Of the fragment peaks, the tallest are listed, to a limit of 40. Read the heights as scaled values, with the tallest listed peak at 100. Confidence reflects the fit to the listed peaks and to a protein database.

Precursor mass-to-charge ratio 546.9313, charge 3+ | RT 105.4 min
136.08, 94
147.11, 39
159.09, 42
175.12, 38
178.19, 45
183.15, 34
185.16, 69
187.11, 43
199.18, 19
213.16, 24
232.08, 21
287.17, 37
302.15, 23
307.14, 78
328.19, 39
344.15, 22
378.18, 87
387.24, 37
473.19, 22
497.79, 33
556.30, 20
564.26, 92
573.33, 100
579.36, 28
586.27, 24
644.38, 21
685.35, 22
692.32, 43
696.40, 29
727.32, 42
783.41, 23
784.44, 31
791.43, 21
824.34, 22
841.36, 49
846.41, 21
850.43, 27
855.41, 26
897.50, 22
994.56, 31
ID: LVDVEELNYWAC(cam)K 99%
Formula: C74H111N17O23S
Precursor mass error: -2.4 ppm
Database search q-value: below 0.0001
Source protein: Long-chain-fatty-acid--CoA ligase 6 (ACSL6, Q9UKU0)
Organism: Homo sapiens
Identified fragments: {"immonium Y": 136.08, "y1": 147.11, "immonium W": 159.09, "a2": 185.16, "b2": 213.16, "internal AC(cam)": 232.08, "y2": 307.14, "b3": 328.19, "internal DVE": 344.15, "y3": 378.18, "internal DVEE": 473.19, "b5": 556.30, "y4": 564.26, "y5": 727.32, "y6-17": 824.34, "y6": 841.36}

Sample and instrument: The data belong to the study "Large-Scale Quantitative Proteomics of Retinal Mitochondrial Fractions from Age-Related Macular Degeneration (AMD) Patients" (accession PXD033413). Biological source: Homo sapiens. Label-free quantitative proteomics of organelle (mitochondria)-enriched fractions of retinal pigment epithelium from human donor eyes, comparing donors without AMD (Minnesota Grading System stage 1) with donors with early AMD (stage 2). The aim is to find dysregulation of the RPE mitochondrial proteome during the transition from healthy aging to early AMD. Recorded for this sample: material: retinal pigment epithelium, organelle-enriched fraction; clinical group: early AMD (Minnesota Grading System stage 2). Digestion enzyme: trypsin. Instrument of acquisition: Orbitrap Fusion Lumos.